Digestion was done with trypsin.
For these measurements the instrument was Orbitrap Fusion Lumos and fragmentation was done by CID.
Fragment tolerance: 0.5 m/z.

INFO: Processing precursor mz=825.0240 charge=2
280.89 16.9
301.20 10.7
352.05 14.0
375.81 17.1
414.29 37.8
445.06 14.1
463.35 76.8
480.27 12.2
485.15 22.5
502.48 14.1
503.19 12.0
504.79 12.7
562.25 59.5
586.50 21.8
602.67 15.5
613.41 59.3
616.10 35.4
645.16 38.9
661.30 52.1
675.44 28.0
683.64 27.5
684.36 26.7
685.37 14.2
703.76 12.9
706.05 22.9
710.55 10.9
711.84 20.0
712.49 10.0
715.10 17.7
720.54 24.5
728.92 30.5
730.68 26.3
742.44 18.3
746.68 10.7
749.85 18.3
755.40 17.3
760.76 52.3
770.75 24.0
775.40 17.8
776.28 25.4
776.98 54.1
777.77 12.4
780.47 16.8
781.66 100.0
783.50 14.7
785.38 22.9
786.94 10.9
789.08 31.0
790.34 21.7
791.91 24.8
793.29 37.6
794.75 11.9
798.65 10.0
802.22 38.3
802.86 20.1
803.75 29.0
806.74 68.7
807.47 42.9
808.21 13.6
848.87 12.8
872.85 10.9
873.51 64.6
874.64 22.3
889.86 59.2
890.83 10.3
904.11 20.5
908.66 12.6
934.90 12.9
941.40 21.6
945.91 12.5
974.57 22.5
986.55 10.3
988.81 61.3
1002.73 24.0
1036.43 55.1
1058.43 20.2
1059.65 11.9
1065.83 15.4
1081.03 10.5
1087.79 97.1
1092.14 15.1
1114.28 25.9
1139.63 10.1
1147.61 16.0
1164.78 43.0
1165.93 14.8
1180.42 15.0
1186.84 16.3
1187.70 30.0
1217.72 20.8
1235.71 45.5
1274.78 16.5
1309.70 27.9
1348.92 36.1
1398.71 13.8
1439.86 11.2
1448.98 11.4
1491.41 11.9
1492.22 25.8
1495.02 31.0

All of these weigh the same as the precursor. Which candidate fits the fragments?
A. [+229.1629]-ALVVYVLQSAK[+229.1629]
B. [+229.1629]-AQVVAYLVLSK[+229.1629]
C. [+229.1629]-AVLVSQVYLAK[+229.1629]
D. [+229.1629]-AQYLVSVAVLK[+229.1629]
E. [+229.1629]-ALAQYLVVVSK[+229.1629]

Answer: E
Totals of matched b and y ions: 7 for A, 7 for B, 3 for C, 3 for D and 19 for E.

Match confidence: firm
Peaks accounted for: 301.20 is b1, 414.29 is b2, 463.35 is y2, 562.25 is y3, 613.41 is b4, 661.30 is y4, 760.76 is y5, 873.51 is y6, 874.64 is y6 isotope, 988.81 is b7, 1036.43 is y7, 1087.79 is b8, 1164.78 is y8, 1165.93 is y8 isotope, 1186.84 is b9, 1235.71 is y9, 1348.92 is y10